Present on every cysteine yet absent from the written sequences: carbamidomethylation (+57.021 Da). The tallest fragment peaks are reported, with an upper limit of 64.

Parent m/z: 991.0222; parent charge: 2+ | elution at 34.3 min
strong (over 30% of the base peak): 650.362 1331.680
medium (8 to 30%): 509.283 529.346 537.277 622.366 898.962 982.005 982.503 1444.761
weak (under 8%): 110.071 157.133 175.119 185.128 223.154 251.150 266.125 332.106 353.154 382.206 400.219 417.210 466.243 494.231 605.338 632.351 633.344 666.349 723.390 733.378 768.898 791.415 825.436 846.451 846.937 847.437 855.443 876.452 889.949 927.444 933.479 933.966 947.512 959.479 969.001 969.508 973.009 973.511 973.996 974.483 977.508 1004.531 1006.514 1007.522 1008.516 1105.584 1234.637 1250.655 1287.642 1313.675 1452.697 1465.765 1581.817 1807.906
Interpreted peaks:
y(1) +R 175.119
y(4) +QLL 529.346
y(8) 947.512
y(9) +G 1004.531
y(10) +T 1105.584
y(11) +E 1234.637
y(12) +P 1331.680
y(12)^2+ 666.349
y(13) +L 1444.761
y(14) +H 1581.817
y(14)^2+ 791.415
y(15)^2+ +Q 855.443
y(16)^2+ +S 898.962
b(2) +AL 185.128
b(4) +SQ 400.219
b(5) +H 537.277
b(6) +L 650.362
b(8) +PE 876.452
b(9) +T 977.508
b(14) 1452.697
y(12)-H2O 1313.675
y(15)-NH3^2+ 846.937
y(16)-H2O^2+ 889.949
b(4)-H2O 382.206
b(6)-H2O 632.351
a(2) 157.133
a(5) 509.283
a(6) 622.366
prec-H2O^2+ 982.005
prec-NH3^2+ 982.503
int HL-CO 223.154
int HL 251.150
int QH 266.125
int SQH 353.154
int LSQH 466.243
immonium H 110.071
y(15)-NH3^2+ isotope 847.437
Peptide candidates: {"ALSQHLPETGTTTDQLLR": 0.99}
Modifications: none
Molecular formula: C84H141N25O30
Mass error: +1.1 ppm
Backbone bonds with an ion: 11 of 17
Observed mass: 1980.030 Da

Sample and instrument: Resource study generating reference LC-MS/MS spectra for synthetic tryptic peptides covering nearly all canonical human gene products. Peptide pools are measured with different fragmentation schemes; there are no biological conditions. Recorded for this sample: run type: standard. Tandem mass spectra were obtained by HCD. Material: synthetic peptides.